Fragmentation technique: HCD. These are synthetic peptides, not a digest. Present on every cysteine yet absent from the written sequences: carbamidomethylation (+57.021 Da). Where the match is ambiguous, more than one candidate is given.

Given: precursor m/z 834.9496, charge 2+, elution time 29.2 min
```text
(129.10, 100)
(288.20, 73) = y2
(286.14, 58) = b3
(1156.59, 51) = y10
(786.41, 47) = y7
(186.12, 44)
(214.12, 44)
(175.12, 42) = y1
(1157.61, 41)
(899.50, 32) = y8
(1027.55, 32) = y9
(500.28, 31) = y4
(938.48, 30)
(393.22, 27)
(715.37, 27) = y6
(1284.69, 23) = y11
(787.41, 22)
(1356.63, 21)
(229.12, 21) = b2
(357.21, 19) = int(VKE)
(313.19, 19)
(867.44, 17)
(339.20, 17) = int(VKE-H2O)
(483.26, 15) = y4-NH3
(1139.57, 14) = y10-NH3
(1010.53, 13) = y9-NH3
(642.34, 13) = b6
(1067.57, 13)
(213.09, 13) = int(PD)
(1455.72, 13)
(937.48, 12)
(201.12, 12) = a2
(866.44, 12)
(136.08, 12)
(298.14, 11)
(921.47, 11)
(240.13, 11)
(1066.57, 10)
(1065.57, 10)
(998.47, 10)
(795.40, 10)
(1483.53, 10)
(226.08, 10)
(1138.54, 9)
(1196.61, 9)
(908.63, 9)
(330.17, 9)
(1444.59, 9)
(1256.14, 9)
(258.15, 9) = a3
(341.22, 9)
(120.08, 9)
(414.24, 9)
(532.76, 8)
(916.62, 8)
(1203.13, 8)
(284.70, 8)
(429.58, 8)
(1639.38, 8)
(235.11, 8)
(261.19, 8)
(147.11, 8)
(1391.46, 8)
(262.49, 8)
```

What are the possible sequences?
LDGVKEQLASQPDLR
Probability correct: 99%
Probable co-eluting peptide: NVVCEKAATSVDAFR, charge 2, m/z 833.91; its peaks: b2 (214.12), b3 (313.19), y3 (393.22), y7 (795.40), y10 (1065.57)